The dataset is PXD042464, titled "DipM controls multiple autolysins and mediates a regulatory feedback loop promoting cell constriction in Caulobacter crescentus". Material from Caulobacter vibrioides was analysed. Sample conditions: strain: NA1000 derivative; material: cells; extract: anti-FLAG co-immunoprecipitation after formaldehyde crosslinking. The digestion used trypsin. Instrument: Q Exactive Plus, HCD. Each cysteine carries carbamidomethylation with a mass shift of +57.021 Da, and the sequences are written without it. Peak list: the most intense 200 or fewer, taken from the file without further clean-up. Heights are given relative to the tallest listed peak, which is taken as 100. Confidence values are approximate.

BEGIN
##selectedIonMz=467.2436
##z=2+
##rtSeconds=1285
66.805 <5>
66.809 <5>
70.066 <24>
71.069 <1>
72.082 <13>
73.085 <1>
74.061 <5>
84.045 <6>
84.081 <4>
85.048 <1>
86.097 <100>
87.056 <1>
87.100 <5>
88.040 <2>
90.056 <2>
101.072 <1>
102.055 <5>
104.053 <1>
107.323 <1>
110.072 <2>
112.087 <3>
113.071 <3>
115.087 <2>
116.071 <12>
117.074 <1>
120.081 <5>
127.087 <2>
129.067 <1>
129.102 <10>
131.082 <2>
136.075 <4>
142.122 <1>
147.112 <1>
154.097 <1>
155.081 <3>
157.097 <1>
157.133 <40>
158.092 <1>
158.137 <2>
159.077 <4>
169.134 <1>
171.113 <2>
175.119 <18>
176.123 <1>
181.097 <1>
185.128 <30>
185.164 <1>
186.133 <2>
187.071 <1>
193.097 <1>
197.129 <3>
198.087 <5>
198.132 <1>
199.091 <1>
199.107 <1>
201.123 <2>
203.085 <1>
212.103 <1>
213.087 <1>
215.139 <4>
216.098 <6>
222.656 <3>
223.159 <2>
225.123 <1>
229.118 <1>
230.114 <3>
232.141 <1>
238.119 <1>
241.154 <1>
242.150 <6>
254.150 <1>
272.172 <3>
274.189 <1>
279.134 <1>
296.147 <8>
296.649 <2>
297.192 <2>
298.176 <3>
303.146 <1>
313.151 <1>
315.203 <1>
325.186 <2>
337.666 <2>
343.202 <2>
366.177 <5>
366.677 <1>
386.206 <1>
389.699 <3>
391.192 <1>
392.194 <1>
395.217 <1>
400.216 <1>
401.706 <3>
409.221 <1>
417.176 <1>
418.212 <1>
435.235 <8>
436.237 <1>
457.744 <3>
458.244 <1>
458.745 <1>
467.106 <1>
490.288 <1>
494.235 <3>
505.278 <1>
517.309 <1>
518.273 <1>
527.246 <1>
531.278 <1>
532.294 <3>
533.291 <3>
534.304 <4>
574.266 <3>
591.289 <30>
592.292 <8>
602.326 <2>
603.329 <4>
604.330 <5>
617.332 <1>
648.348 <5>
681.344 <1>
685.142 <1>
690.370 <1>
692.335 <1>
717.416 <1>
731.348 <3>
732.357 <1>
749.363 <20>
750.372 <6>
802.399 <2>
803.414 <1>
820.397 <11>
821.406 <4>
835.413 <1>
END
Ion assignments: y1 +R = 175.12, y4 +GFD = 494.24, y5 +P = 591.29, y5^2 = 296.15, y6 +T = 692.34, y7 +G = 749.36, y8 +A = 820.40, b2 +LA = 185.13, b3 +G = 242.15, b4 +T = 343.20, y1-NH3 = 158.09, y5-NH3 = 574.27, y6-H2O^2 = 337.67, y7-H2O = 731.35, y7-H2O^2 = 366.18, b4-H2O = 325.19, a2 = 157.13, a4 = 315.20, int AG-CO = 101.07, int PG-CO = 127.09, int AG = 129.07, int GT-CO = 131.08, int PG = 155.08, int GT = 159.08, int TP-CO = 171.11, int TP-H2O = 181.10, int TP = 199.11, int AGT-H2O = 212.10, int AGT = 230.11, int GTPG = 313.15, int PGFD = 417.18, immonium P = 70.07, immonium T = 74.06, immonium L/I = 86.10, immonium D = 88.04, immonium R-NH3 = 112.09, immonium F = 120.08, immonium P+i = 71.07, immonium L/I+i = 87.10, a2+i = 158.14, y1+i = 176.12, b2+i = 186.13, y5^2+i = 296.65, y7-H2O^2+i = 366.68, y5+i = 592.29, y7-H2O+i = 732.36, y7+i = 750.37, y8+i = 821.41
Suggested sequence: LAGTPGFDR
Confidence: high
Lower-ranked matches: -
Calculated monoisotopic mass: 932.4716 Da | Error: +1.1 ppm | Bond coverage: 6 of 8 | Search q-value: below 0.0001 | Protein's organism: Caulobacter vibrioides | Measured neutral mass: 932.473 Da | Residues whose order the peaks leave open: G6-D8